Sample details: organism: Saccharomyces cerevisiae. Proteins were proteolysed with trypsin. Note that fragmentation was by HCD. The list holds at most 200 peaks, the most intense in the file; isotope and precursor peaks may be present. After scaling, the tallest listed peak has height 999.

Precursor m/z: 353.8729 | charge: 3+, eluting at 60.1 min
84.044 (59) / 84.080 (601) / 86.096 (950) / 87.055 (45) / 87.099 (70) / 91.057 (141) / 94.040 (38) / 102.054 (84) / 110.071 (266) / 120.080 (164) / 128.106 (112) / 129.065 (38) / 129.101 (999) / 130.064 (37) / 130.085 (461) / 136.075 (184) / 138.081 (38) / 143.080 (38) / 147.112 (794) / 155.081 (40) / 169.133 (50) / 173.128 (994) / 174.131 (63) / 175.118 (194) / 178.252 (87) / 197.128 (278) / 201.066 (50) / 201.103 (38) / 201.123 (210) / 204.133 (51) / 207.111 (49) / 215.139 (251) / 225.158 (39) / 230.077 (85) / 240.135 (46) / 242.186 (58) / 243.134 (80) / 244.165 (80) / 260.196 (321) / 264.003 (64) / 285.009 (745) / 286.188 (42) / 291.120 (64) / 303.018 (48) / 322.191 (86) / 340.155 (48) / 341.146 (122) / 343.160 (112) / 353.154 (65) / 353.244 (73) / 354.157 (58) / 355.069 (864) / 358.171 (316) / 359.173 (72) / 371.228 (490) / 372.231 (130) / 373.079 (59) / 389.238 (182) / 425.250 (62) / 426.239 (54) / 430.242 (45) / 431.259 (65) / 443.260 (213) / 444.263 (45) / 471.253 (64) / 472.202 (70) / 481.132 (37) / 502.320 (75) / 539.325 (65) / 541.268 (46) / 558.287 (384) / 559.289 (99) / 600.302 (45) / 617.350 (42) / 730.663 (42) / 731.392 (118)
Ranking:
1. SIKNDIEIK 99%
Calculated monoisotopic mass: 1058.5972 Da | Precursor mass error: -0.3 ppm | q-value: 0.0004 | Precursor neutral mass: 1058.597 Da
Assignments: E-H2O immonium at 84.044 | K-NH3 immonium at 84.080 | L/I immonium at 86.096 | N immonium at 87.055 | L/I immonium 13C at 87.099 | E immonium at 102.054 | y1-H2O at 129.101 | y1-NH3 at 130.085 | y1 at 147.112 | a2 at 173.128 | a2 13C at 174.131 | b2 at 201.123 | int IE-CO at 215.139 | int ND at 230.077 | y2-H2O at 242.186 | int IE at 243.134 | y2 at 260.196 | int NDI at 343.160 | int KND at 358.171 | int KND 13C at 359.173 | y3-H2O at 371.228 | y3-H2O 13C at 372.231 | y3 at 389.238 | b4-H2O at 425.250 | y7++ at 430.242 | b4 at 443.260 | b4 13C at 444.263 | int IKND at 471.253 | int NDIE at 472.202 | y4 at 502.320 | b5 at 558.287 | b5 13C at 559.289 | y5 at 617.350 | y6 at 731.392